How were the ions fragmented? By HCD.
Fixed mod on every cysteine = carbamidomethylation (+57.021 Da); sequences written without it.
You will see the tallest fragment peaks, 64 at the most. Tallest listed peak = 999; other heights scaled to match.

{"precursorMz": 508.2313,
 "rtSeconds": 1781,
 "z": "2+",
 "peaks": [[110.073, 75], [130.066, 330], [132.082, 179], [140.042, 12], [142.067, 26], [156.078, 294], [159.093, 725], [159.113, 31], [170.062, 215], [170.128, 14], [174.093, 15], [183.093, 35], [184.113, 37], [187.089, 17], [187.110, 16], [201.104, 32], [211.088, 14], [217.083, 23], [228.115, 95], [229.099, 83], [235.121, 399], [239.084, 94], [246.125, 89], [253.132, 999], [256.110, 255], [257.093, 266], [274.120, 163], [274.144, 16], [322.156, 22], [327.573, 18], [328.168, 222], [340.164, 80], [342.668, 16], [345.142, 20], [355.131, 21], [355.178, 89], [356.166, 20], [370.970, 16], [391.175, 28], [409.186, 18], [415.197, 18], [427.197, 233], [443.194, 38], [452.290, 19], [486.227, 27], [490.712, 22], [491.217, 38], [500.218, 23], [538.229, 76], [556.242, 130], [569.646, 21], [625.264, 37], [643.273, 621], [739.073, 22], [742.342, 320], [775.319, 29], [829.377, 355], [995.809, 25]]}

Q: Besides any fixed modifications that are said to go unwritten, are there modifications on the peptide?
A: No, there is none to report.

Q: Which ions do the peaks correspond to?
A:
- 110.07: imm. H
- 156.08: y1
- 159.09: imm. W
- 159.11: int SV-CO
- 187.11: int SV
- 217.08: int SE
- 235.12: y2-H2O
- 246.13: a2
- 253.13: y2
- 256.11: b2-H2O
- 274.12: b2
- 274.14: int SVS
- 322.16: y3-H2O
- 340.16: y3
- 355.18: b3-H2O
- 409.19: y4-H2O
- 427.20: y4
- 538.23: y5-H2O
- 556.24: y5
- 625.26: y6-H2O
- 643.27: y6
- 742.34: y7
- 829.38: y8

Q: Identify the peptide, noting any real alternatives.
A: WSVSESSPH (99%)

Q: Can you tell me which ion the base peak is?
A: m/z 253.132 is assigned as y2, that is, the last 2 residues (PH), charge 1+.

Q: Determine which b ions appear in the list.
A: b2.

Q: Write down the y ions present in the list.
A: y1, y2, y3, y4, y5, y6, y7 and y8.

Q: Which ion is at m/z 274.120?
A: The ion observed at m/z 274.120 is b2. It represents the first 2 residues (WS), charge 1+.